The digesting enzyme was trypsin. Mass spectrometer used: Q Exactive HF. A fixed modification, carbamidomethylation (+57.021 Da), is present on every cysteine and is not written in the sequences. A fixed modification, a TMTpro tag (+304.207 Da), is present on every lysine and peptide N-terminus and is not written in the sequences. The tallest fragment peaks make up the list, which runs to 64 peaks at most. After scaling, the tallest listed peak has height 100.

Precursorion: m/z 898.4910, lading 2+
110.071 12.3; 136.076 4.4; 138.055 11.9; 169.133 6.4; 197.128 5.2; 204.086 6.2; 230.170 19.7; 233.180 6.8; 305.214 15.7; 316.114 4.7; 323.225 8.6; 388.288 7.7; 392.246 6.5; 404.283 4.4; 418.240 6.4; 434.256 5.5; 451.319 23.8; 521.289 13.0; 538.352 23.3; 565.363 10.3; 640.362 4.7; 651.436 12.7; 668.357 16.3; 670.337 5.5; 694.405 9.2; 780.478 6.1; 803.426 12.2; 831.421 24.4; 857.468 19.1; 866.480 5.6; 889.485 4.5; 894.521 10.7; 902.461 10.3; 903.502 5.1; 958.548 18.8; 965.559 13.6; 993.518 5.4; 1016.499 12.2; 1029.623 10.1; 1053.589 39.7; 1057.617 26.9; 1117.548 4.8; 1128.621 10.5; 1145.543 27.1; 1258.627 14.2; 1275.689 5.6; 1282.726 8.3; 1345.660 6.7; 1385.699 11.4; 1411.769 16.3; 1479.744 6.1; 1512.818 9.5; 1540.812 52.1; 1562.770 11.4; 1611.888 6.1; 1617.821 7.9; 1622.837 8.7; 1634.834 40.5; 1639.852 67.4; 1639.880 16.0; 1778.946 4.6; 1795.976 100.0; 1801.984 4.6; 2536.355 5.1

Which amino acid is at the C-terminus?
It is lysine (K).

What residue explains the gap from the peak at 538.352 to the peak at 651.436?
The two peaks differ by 113.084; this matches leucine or isoleucine (L/I), residue mass 113.084.

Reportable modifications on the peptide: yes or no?
No modification to report.

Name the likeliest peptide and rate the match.
SEFYANEISK
Est. probability: 0.99
Could also be: none found

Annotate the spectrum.
y1 +K: 451.319
y2 +S: 538.352
y3 +I: 651.436
y4 +E: 780.478
y5 +N: 894.521
y6 +A: 965.559
y7 +Y: 1128.621
y8 +F: 1275.689
b1 +S: 392.246
b2 +E: 521.289
b3 +F: 668.357
b4 +Y: 831.421
b5 +A: 902.461
b6 +N: 1016.499
b7 +E: 1145.543
b8 +I: 1258.627
b9 +S: 1345.660
a3: 640.362
a4: 803.426
a7: 1117.548
prec-H2O++: 889.485
prec: 1795.976
Y immonium: 136.076
whole tag: 305.214